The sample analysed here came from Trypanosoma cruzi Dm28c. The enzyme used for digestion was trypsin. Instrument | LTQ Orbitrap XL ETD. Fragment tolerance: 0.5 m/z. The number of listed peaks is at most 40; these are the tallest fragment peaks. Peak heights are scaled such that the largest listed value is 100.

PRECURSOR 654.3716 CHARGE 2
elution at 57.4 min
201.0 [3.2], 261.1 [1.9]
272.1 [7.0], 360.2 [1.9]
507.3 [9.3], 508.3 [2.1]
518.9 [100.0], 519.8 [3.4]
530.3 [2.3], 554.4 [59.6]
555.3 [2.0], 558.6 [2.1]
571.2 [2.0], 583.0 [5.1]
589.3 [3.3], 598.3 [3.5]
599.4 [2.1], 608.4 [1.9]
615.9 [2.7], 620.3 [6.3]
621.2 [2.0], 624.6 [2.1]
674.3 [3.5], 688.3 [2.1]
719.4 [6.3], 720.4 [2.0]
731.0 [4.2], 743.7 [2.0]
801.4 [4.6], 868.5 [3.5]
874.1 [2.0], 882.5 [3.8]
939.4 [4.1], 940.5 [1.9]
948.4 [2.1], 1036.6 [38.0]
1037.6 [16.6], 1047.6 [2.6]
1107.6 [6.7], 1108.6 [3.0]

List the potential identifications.
SLAPGYVLFVNK (confident)

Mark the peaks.
| m/z | ion |
|---|---|
| 261.1 | y2 |
| 360.2 | y3 |
| 507.3 | y4 |
| 620.3 | y5 |
| 719.4 | y6 |
| 882.5 | y7 |
| 939.4 | y8 |
| 1036.6 | y9 |
| 518.9 | y9 2+ |
| 1107.6 | y10 |
| 554.4 | y10 2+ |
| 201.0 | b2 |
| 272.1 | b3 |
| 589.3 | b6 |
| 688.3 | b7 |
| 801.4 | b8 |
| 948.4 | b9 |
| 1047.6 | b10 |
| 508.3 | y4 M+1 |
| 621.2 | y5 M+1 |
| 720.4 | y6 M+1 |
| 940.5 | y8 M+1 |
| 1037.6 | y9 M+1 |
| 1108.6 | y10 M+1 |

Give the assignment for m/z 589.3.
mz=589.3; ion=b6; description=the first 6 residues (SLAPGY), charge 1+

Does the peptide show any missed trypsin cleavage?
Missed cleavages: none.